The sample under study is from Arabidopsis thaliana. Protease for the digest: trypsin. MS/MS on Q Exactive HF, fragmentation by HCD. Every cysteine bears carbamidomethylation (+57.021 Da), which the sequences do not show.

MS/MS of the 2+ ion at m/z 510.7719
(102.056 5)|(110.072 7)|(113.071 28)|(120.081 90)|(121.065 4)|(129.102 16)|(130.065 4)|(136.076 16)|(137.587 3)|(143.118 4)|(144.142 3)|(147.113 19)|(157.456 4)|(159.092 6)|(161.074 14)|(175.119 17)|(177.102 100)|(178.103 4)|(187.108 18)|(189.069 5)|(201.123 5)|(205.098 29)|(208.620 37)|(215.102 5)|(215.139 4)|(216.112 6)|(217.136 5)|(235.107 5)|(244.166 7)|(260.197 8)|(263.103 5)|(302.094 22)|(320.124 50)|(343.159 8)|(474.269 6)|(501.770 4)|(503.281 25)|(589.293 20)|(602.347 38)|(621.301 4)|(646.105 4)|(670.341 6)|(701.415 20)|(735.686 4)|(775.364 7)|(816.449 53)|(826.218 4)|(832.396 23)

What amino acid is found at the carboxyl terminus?
Lysine, written K.

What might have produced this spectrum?
GFDVVDQIK
Certainty: confident, 99%

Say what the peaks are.
120.081 Imm-F, 129.102 y_1-H2O, 147.113 y_1, 177.102 a_2, 187.108 internal DV-CO, 205.098 b_2, 215.102 internal DV, 235.107 internal FD-CO, 260.197 y_2, 263.103 internal FD, 320.124 b_3, 343.159 internal VDQ, 501.770 prec-H2O++, 503.281 y_4, 602.347 y_5, 701.415 y_6, 816.449 y_7

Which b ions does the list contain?
b2 and b3.

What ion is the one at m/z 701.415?
m/z 701.415 is labelled y_6, which refers to the last 6 residues (VVDQIK), charge 1+.

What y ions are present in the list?
y1, y2, y4, y5, y6 and y7.